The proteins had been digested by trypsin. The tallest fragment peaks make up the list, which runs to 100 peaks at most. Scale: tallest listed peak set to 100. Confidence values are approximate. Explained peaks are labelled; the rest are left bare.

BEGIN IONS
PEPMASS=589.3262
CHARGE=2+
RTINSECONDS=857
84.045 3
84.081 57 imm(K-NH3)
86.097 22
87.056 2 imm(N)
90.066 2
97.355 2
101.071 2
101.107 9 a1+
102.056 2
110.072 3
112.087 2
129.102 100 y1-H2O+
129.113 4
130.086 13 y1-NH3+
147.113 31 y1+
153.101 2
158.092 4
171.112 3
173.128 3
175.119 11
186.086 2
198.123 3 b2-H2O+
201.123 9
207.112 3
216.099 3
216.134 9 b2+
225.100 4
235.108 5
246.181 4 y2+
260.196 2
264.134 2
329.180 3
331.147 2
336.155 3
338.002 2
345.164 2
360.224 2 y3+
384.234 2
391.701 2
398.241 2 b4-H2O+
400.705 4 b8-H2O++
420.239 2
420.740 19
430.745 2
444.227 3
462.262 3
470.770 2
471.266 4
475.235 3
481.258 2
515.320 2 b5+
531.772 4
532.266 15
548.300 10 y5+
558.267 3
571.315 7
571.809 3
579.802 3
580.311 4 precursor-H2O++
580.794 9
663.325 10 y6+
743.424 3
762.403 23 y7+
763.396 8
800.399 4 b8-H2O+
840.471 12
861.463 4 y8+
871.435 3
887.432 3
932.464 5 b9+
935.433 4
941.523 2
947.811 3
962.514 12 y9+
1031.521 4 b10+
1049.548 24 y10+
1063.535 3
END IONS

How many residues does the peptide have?
11 residues long.

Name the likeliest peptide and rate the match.
  KSTVVDSTNVK, 99%